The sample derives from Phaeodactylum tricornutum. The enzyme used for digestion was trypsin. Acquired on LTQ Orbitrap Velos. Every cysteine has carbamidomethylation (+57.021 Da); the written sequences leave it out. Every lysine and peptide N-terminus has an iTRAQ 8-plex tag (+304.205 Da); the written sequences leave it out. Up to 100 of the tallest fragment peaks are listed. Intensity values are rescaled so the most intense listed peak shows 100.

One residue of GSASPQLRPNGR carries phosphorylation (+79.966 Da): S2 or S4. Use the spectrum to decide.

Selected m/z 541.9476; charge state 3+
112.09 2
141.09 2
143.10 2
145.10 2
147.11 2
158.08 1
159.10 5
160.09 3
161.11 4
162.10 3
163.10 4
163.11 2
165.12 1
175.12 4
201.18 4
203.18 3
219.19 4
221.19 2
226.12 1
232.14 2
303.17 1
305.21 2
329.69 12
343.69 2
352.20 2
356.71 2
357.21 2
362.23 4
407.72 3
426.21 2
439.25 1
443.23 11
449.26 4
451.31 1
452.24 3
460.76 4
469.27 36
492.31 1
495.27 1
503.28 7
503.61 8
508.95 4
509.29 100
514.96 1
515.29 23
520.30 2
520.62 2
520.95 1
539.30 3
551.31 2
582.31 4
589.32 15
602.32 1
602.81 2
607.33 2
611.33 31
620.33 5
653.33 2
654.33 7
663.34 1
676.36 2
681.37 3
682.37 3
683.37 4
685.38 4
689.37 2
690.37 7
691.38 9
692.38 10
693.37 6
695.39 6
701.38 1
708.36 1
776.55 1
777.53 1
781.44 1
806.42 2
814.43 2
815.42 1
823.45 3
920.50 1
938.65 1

The location is S4: GSAS[Phospho]PQLRPNGR. Ion evidence (b2 at 449.26 and b3 at 520.30) fits S4, not S2.

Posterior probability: 99%
Identified fragments: 509.29 parent-H3PO4+++; 469.27 y8++; 589.32 b4-H3PO4; 443.23 y4; 695.39 y6-NH3; 175.12 y1; 449.26 b2; 362.23 b1; 460.76 y8-NH3++; 582.31 y5-NH3; 823.45 y7-NH3; 539.30 y10-H3PO4++; 356.71 y6++; 520.30 b3; 232.14 y2; 814.43 b6-H3PO4; 426.21 y4-NH3; 676.36 b11-H3PO4++; 112.09 immonium R-NH3; 920.50 y8-NH3; 226.12 internal-PQ; 492.31 a3